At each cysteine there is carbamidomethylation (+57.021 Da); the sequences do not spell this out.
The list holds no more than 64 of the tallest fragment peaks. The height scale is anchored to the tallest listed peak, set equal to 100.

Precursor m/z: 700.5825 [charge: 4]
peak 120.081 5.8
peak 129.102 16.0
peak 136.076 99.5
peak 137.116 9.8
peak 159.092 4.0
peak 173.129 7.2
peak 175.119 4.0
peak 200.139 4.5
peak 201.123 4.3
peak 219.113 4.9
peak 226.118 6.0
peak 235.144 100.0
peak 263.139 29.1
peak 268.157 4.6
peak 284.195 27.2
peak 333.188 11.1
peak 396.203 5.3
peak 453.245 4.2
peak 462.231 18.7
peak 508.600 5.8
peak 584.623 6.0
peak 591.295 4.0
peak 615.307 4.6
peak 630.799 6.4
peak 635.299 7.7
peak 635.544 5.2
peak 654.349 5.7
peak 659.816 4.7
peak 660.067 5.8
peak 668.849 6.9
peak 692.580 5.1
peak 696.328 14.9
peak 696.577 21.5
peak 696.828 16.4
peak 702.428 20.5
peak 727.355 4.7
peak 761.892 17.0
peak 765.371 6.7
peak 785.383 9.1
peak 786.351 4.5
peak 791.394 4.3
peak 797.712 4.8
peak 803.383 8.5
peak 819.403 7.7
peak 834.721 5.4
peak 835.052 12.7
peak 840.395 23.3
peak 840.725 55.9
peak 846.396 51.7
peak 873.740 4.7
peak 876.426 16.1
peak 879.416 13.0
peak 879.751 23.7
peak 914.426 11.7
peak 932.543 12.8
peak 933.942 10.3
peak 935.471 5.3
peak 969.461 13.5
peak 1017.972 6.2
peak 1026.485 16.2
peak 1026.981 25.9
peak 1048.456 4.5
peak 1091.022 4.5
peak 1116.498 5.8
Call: YVENNKNADNDWFRLESNKEGTR, probability 0.99
Modifications: none; Theoretical neutral mass: 2798.3008 Da; Mass error: +0.0 ppm; Cleavages seen: 16 of 22; Protein's organism: Homo sapiens; Neutral mass: 2798.301 Da
Fragment annotation: 235.144 a2; 136.076 imm(Y); 846.396 y21+++; 263.139 b2; 1026.981 y17++ M+1; 879.751 y22+++ M+1; 696.577 precursor-NH3++++ M+1; 462.231 y4; 761.892 y12++; 696.828 precursor-NH3++++ M+2; 1026.485 y17++; 876.426 y14++; 696.328 precursor-NH3++++; 969.461 y16++; 879.416 y22+++; 333.188 y3; 933.942 y15++; 803.383 y20+++; 819.403 y13++; 668.849 y11++; 765.371 y19+++; 1017.972 y17-NH3++; 584.623 y14+++; 660.067 y22++++ M+1; 120.081 imm(F); 396.203 y7++; 727.355 y18+++; 659.816 y22++++; 1048.456 b9; 791.394 y7; 159.092 imm(W); 175.119 y1

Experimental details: Sample from Homo sapiens. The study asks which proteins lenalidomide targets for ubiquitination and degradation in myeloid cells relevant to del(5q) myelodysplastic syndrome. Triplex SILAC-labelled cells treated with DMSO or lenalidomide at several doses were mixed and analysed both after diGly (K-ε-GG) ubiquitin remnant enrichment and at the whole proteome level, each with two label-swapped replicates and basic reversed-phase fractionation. Sample details: extract: whole proteome; method: triplex SILAC (light/medium/heavy), basic reversed-phase fractionation, Q Exactive; silac mix: light DMSO, medium lenalidomide 1 uM, heavy lenalidomide 10 uM; fraction: 03. The protease used was trypsin. Fragmented by HCD.